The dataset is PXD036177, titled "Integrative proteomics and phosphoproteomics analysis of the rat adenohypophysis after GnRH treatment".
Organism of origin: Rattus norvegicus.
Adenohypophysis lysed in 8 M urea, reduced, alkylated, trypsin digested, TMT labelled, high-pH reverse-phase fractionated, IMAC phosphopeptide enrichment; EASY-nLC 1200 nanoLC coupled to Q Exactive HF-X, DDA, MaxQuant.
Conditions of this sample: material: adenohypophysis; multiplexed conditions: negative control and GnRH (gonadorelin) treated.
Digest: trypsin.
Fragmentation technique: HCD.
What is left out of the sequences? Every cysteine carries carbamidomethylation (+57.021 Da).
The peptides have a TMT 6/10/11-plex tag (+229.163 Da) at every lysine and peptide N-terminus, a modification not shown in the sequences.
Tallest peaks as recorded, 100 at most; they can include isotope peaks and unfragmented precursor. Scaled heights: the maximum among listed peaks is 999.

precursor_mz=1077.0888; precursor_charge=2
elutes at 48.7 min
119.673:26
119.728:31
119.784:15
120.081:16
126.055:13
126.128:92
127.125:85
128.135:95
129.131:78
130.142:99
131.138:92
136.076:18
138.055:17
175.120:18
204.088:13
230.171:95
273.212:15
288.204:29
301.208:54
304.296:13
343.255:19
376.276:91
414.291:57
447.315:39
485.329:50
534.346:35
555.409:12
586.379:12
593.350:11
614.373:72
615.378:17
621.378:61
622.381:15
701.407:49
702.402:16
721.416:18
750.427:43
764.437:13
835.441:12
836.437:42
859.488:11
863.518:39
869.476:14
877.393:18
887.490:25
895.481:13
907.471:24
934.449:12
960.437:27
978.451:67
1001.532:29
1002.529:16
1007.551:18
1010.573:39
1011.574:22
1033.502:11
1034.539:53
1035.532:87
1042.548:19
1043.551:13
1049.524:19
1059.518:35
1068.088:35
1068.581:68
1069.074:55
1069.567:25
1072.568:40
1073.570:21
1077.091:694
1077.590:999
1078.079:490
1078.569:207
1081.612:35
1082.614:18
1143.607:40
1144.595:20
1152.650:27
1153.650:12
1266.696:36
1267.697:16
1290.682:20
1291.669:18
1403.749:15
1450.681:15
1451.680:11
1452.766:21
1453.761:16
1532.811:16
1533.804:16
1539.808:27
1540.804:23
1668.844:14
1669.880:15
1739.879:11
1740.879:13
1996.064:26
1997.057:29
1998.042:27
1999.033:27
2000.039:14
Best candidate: ALAESWNAAFLESSAK (prob. 99%)
PTMs: only the fixed ones
Formula: C92[13C]8H155N21[15N]2O29
Monoisotopic mass: 2152.1570 Da
Precursor mass error: +2.8 ppm
Share of listed intensity explained: 70%
Backbone bonds with an ion: 15 of 15
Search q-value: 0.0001
From protein: GTP-binding protein Rheb (Rheb, Q62639)
Location: 136-151
Measured neutral mass: 2152.163 Da
Residues the ladder does not order: none
Annotated peaks:
| m/z | ion |
|---|---|
| 120.081 | imm. F |
| 126.128 | reporter ion |
| 127.125 | reporter ion |
| 128.135 | reporter ion |
| 129.131 | reporter ion |
| 130.142 | reporter ion |
| 131.138 | reporter ion |
| 230.171 | tag ion |
| 273.212 | a1 |
| 301.208 | b1 |
| 376.276 | y1 |
| 414.291 | b2 |
| 447.315 | y2 |
| 485.329 | b3 |
| 534.346 | y3 |
| 586.379 | a4 |
| 614.373 | b4 |
| 615.378 | b4 iso1 |
| 621.378 | y4 |
| 622.381 | y4 iso1 |
| 701.407 | b5 |
| 750.427 | y5 |
| 859.488 | a6 |
| 863.518 | y6 |
| 869.476 | b6-H2O |
| 887.490 | b6 |
| 1001.532 | b7 |
| 1002.529 | b7 iso1 |
| 1010.573 | y7 |
| 1011.574 | y7 iso1 |
| 1068.088 | prec-H2O 2+ |
| 1068.581 | prec-NH3 2+ |
| 1069.074 | prec-NH3 2+ iso1 |
| 1069.567 | prec-NH3 2+ iso2 |
| 1072.568 | b8 |
| 1073.570 | b8 iso1 |
| 1077.091 | prec 2+ |
| 1077.590 | prec 2+ iso1 |
| 1081.612 | y8 |
| 1082.614 | y8 iso1 |
| 1143.607 | b9 |
| 1152.650 | y9 |
| 1153.650 | y9 iso1 |
| 1266.696 | y10 |
| 1267.697 | y10 iso1 |
| 1290.682 | b10 |
| 1403.749 | b11 |
| 1452.766 | y11 |
| 1453.761 | y11 iso1 |
| 1532.811 | b12 |
| 1533.804 | b12 iso1 |
| 1539.808 | y12 |
| 1540.804 | y12 iso1 |
| 1668.844 | y13 |
| 1739.879 | y14 |
| 1740.879 | y14 iso1 |